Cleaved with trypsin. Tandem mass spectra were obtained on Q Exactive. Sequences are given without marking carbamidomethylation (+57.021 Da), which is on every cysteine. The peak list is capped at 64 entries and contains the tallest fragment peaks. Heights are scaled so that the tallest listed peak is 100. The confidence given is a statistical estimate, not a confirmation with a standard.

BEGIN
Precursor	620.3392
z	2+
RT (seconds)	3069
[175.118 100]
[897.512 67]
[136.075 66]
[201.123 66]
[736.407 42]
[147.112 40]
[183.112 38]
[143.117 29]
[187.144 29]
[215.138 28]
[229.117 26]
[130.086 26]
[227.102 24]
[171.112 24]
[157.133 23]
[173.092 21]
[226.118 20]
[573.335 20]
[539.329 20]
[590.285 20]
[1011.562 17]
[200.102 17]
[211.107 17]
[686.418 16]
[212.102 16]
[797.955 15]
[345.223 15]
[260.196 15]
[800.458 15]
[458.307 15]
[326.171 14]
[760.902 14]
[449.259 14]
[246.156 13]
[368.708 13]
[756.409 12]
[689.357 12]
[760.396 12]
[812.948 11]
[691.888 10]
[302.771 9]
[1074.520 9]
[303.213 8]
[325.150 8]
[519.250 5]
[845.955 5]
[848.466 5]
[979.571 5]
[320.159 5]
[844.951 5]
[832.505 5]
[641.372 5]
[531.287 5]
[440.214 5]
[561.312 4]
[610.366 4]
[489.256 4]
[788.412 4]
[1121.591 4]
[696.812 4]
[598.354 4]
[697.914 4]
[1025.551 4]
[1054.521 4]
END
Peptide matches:
  EVNPNIDIVAR | 99%
Modifications: none; Mass error: +1.6 ppm; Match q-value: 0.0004; Observed mass: 1238.664 Da; Order not fixed by the main ion series: E1-V2
Identified fragments: {"y1 +R": 175.118, "y2 +A": 246.156, "y3 +V": 345.223, "y4 +I": 458.307, "y5 +D": 573.335, "y6 +I": 686.418, "y7 +N": 800.458, "y8 +P": 897.512, "y8²⁺": 449.259, "y9 +N": 1011.562, "b2 +EV": 229.117, "b4 +NP": 440.214, "b2-H2O": 211.107, "b3-H2O": 325.150, "a2": 201.123}